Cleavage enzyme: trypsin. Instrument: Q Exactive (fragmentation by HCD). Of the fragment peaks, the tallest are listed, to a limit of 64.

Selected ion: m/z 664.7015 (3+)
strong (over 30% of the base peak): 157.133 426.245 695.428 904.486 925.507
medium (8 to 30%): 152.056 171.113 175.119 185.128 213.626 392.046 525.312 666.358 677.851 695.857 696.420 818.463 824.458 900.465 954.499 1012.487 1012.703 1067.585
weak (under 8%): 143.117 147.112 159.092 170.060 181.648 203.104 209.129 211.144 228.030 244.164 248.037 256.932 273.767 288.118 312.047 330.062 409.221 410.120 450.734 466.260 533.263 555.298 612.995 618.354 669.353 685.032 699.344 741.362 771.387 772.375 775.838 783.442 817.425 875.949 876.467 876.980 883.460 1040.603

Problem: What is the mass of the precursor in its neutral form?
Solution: 1991.083 Da, which is the difference m/z − 1.00728 multiplied by 3.

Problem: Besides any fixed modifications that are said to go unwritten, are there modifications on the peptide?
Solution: None.

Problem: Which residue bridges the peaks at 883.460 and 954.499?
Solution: Gap of 71.039 observed, consistent with residue mass 71.037 for alanine (A).

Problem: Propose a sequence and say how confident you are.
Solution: ALGDAALRDAITEGLVPGPR
Match confidence: high
Competing matches: none in contention

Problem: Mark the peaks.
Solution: y_1+ +R (175.119), y_4+ +PGP (426.245), y_4++ (213.626), y_5+ +V (525.312), y_8+ +EGL (824.458), y_9+ +T (925.507), y_16++ (818.463), y_18++ +GD (904.486), b_2+ +AL (185.128), b_9+ (883.460), b_10+ +A (954.499), b_11+ +I (1067.585), b_14++ +TEG (677.851), y_4-NH3+ (409.221), a_2+ (157.133), LG-CO internal (143.117), LG internal (171.113), TEG internal (288.118)

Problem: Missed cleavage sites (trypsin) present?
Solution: Cleavage was missed after R8, for a total of 1.

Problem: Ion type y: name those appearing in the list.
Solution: y1, y4, y5, y8, y9, y16 and y18.